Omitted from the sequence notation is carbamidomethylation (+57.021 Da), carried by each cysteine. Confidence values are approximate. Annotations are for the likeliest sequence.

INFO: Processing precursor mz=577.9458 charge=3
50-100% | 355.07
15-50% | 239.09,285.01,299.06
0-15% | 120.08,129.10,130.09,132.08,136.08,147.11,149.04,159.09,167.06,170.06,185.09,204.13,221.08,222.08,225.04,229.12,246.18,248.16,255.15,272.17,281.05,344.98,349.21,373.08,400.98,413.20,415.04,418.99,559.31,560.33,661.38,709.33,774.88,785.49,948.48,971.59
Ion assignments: 147.11 = y1 +K | 246.18 = y2 +V | 661.38 = y6 | 129.10 = y1-H2O | 130.09 = y1-NH3 | 120.08 = imm. F | 136.08 = imm. Y | 159.09 = imm. W
Top hit: WFKDESDYTNSIVK, about even, 60%
Precursor neutral mass: 1730.816 Da

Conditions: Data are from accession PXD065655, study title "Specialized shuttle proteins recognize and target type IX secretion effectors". Species of origin: Flavobacterium johnsoniae. Cells cross-linked with DSSO, lysed in DDM, anti-GFP agarose pull-down, short SDS-PAGE stacking, in-gel trypsin digest; nanoLC C18 50 cm, Q Exactive Plus, data-dependent top-10 HCD, label-free quantification. Conditions of this sample: strain: CJ1827 (streptomycin-resistant derivative of ATCC 17061); material: cell lysate; medium: Casitone Yeast Extract (CYE); extract: anti-GFP co-immunoprecipitation after DSSO cross-linking. Protease for the digest: trypsin. Tandem mass spectra were obtained on Q Exactive Plus. Fragment peaks have been charge-reduced to 1+ wherever their charge could be determined.